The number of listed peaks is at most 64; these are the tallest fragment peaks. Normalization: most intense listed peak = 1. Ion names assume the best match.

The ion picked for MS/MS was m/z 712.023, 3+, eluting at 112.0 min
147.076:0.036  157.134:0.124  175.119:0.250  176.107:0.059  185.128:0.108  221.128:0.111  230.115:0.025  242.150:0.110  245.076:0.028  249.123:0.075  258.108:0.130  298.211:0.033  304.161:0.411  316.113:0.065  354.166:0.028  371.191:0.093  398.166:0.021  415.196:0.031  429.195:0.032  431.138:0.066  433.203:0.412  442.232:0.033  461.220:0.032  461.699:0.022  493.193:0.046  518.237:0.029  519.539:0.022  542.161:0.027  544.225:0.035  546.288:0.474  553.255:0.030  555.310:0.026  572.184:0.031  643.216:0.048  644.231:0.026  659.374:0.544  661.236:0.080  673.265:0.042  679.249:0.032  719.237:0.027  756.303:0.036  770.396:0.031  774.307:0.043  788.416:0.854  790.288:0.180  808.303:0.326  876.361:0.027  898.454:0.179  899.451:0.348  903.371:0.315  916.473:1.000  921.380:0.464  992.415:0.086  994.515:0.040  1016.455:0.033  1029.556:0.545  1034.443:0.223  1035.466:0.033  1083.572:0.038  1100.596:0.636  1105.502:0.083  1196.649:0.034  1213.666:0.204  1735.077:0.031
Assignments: 157.134 is internal AI-CO; 175.119 is y1+; 185.128 is internal AI; 221.128 is a2+; 230.115 is internal QE-CO; 242.150 is internal LQ; 245.076 is internal ED; 249.123 is b2+; 258.108 is internal QE; 298.211 is internal AII; 304.161 is y2+; 316.113 is internal DEA; 371.191 is internal LQE; 415.196 is y3-H2O+; 429.195 is internal DEAI; 431.138 is internal DDEA; 433.203 is y3+; 442.232 is internal ALQE; 493.193 is b4+; 546.288 is y4+; 659.374 is y5+; 770.396 is y6-H2O+; 788.416 is y6+; 790.288 is b7-H2O+; 808.303 is b7+; 898.454 is y7-H2O+; 899.451 is y7-NH3+; 903.371 is b8-H2O+; 916.473 is y7+; 921.380 is b8+; 1016.455 is b9-H2O+; 1029.556 is y8+; 1083.572 is y9-NH3+; 1100.596 is y9+; 1105.502 is b10+; 1196.649 is y10-NH3+; 1213.666 is y10+
Interpretation: FTEDDEAIIALQELLEER
Estimated probability: 0.99
PTMs: none | Molecular formula: C93H148N22O35 | Calculated mass: 2133.0477 Da | Backbone bonds with an ion: 13 of 17 | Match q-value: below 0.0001 | Protein: Ran GTPase activating protein 1 (SMACR_02927, A0A8S8ZUX9) | Location: 322-339 | Protein's organism: Sordaria macrospora | Measured neutral mass: 2133.047 Da | Order taken from the database: F1-T2, E3-D4, D5-A7

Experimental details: Taxonomy: Sordaria macrospora. The sample: strain: R19027 (wild type); genotype: wild type; genome: PRJNA391581; material: mycelium; time: 7 days; medium: BMM liquid medium; method: trypsin digestion, pH 8. Proteins were subjected to digestion with trypsin.